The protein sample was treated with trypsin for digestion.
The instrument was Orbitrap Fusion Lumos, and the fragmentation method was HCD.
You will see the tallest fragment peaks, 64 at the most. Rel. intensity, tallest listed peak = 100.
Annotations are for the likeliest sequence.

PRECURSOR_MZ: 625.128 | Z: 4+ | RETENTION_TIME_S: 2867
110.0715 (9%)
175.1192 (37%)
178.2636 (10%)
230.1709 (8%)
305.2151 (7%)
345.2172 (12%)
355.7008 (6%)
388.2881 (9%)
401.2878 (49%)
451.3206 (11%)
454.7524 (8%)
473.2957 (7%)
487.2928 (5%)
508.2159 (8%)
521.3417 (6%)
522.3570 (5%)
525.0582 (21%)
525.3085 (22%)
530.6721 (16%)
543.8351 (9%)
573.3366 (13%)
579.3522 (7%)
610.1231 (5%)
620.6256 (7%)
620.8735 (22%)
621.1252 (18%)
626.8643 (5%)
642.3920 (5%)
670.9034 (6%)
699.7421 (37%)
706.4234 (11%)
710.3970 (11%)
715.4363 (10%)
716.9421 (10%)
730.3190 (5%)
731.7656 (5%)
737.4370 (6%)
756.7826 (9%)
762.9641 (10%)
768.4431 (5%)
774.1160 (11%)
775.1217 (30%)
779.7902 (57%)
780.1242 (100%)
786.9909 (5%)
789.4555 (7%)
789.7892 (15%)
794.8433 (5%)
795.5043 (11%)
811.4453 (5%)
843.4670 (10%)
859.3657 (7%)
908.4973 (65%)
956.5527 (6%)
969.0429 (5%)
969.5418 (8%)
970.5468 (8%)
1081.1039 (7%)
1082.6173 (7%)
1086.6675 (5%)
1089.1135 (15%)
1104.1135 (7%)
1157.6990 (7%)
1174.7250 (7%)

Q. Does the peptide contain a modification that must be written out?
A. Yes, namely a TMTpro tag on the N-terminus and a TMTpro tag on K9.

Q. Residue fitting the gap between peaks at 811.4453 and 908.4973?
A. The residue mass of proline (P) is 97.0528, which matches the gap of 97.0520.

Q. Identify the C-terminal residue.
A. Arginine (R)

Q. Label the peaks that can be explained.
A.
- 175.1192: y1+
- 401.2878: y3+
- 573.3366: y5+
- 710.3970: y6+
- 355.7008: y6++
- 811.4453: y7+
- 908.4973: y8+
- 454.7524: y8++
- 670.9034: y9++
- 706.4234: y10++
- 762.9641: y11++
- 345.2172: b3++
- 487.2928: b6++
- 1086.6675: b7+
- 543.8351: b7++
- 1157.6990: b8+
- 579.3522: b8++
- 795.5043: b9++
- 530.6721: b9+++
- 642.3920: b12+++
- 699.7421: b14+++
- 737.4370: b15+++
- 843.4670: b5-NH3+
- 956.5527: b6-NH3+
- 786.9909: b9-NH3++
- 620.6256: precursor-H2O++++
- 620.8735: precursor-NH3++++
- 508.2159: internal-PTHGD
- 110.0715: immonium H
- 305.2151: tag ion
- 621.1252: precursor-NH3++++ 13C

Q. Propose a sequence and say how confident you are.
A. [+304.2071]-LRDNGLLAK[+304.2071]PTHGDIIR
Chance of being right: 99%
Close rivals: none

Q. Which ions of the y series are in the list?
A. y1, y3, y5, y6, y7, y8, y9, y10 and y11.

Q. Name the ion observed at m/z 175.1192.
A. At m/z 175.1192: y1+, corresponding to the last residue (R), charge 1+.

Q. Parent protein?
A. Ornithine aminotransferase, mitochondrial (Oat, P29758), residues 397 to 413.

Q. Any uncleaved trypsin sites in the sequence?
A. The enzyme failed to cut after R2, giving a count of 1.